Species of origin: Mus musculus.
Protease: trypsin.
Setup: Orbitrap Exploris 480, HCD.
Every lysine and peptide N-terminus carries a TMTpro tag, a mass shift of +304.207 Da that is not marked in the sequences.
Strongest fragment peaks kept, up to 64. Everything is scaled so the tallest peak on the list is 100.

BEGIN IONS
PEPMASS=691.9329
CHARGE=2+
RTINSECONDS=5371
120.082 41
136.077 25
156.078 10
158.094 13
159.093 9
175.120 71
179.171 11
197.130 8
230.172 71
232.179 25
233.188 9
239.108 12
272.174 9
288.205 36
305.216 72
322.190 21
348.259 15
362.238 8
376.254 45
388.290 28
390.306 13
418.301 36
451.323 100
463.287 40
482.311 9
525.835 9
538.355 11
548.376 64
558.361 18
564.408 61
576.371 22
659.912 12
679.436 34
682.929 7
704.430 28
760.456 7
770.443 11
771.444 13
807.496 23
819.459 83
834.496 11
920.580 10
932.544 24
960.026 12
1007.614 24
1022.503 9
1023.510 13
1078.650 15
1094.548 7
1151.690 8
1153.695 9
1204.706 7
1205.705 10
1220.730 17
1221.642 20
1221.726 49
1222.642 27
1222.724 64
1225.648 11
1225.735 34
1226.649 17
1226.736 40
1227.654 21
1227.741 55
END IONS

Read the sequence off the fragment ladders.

Precursor m/z = 691.9329, charge = 2+, neutral mass = 1381.851 Da.

y series from the C-terminal end, starting value H2O + H+ (19.018):
y1 451.323: +432.305 = K(+304.21)
y2 564.408: +113.085 = L/I
y3 679.436: +115.028 = D
y4 807.496: +128.060 = Q
y5 920.580: +113.084 = L/I
y6 1007.614: +87.034 = S
Mass difference, last y ion to MH+: 375.24 = A with the terminal +304.21

b series, N-terminal end first, starting from the mass of a proton (1.007):
b1 376.254: +375.247 = A with the terminal +304.21
b2 463.287: +87.033 = S
b3 576.371: +113.084 = L/I
b4 704.430: +128.059 = Q
b5 819.459: +115.029 = D
b6 932.544: +113.085 = L/I
The gap from the last b ion to the whole peptide (MH+, less water) is 432.30, which corresponds to K(+304.21)

Result: ASLQDLK, 1381.843 Da (calculated). The ladders do not distinguish L from I.

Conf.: near certain, 99%
Fragment ions:
ion	m/z
y(1)	451.323
b(5)	819.459
tag ion	305.216
a(3)	548.376
y(2)	564.408
b(1)	376.254
b(2)	463.287
y(3)	679.436
b(4)	704.430
y(6)	1007.614
b(6)	932.544
y(4)	807.496
b(3)	576.371
b(3)-H2O	558.361
a(1)	348.259
y(5)	920.580
p-H2O(2+)	682.929